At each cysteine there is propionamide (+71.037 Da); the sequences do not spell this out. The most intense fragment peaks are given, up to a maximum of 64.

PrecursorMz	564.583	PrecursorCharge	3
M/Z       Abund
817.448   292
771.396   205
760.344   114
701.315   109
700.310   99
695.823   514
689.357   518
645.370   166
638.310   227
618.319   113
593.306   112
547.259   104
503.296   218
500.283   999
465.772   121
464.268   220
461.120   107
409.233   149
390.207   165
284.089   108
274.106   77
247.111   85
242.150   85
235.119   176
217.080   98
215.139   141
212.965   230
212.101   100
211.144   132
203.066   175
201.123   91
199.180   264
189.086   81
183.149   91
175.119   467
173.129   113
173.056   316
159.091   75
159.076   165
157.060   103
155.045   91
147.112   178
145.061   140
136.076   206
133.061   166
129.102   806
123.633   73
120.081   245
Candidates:
* DGEDDDDIKADITNR (secure)
Formula: C66H106N20O32; Explained intensity: 38%; Source protein: Scinderin (SCIN, Q28046); Protein positions: 232-246; Organism: Bos taurus; Measured neutral mass: 1690.727 Da; Order taken from the database: D1-G2, T13-N14
Interpreted peaks:
a2	145.061
b2-18	155.045
b2	173.056
y1	175.119
a3	274.106
b3-18	284.089
y3	390.207
y7(2+)	409.233
y8(2+)	465.772
y4	503.296
y5	618.319
y11(2+)	638.310
y6	689.357
y12(2+)	695.823
y13(2+)	760.344
y7	817.448

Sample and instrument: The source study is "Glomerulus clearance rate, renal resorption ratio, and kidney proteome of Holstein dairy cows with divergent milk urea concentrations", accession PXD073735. Sample source (organism): Bos taurus. Sample conditions: strain: German Holstein; material: kidney cortex and medulla; medium: total mixed ration, 15% crude protein. enzyme=trypsin. Instrument = Q Exactive HF.